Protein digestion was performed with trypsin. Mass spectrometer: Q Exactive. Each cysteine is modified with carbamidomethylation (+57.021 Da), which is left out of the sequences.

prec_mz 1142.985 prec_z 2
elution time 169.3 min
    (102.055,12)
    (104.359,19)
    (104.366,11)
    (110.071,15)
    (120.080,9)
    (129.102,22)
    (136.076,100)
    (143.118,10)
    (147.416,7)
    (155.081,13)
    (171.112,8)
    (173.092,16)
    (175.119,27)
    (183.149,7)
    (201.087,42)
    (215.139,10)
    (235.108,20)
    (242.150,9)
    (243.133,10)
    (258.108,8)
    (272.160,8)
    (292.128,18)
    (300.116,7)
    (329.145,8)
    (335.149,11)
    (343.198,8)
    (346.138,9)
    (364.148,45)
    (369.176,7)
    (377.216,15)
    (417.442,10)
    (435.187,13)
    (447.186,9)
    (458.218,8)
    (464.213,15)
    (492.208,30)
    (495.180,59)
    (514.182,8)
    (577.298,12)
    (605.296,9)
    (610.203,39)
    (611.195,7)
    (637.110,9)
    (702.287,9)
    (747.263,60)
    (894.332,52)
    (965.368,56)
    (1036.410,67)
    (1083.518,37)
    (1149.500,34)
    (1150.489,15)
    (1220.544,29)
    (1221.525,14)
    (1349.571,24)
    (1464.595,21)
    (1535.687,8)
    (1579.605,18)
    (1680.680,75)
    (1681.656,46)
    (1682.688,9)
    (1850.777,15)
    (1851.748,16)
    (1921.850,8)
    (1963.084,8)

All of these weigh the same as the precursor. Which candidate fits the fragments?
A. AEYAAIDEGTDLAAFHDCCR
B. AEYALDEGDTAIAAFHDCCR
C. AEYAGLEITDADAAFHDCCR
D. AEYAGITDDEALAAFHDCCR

Candidate D: AEYAGITDDEALAAFHDCCR.

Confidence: near certain
Peak assignments: 136.076 -> Imm-Y; 1680.680 -> y14; 1036.410 -> y8; 747.263 -> y5; 495.180 -> y3; 965.368 -> y7; 894.332 -> y6; 364.148 -> b3; 201.087 -> b2; 610.203 -> y4; 1149.500 -> y9; 492.208 -> b5; 1220.544 -> y10; 175.119 -> y1; 1349.571 -> y11; 1464.595 -> y12; 235.108 -> int YA; 1579.605 -> y13; 292.128 -> int YAG; 173.092 -> a2; 110.071 -> Imm-H; 464.213 -> a5; 1850.777 -> y16; 435.187 -> b4; 577.298 -> a6; 102.055 -> Imm-E; 335.149 -> y2; 215.139 -> int IT; 143.118 -> int GI-CO; 120.080 -> Imm-F; 346.138 -> b3-H2O; 242.150 -> int AGI; 605.296 -> b6; 343.198 -> int AGIT; 272.160 -> int GIT; 171.112 -> int GI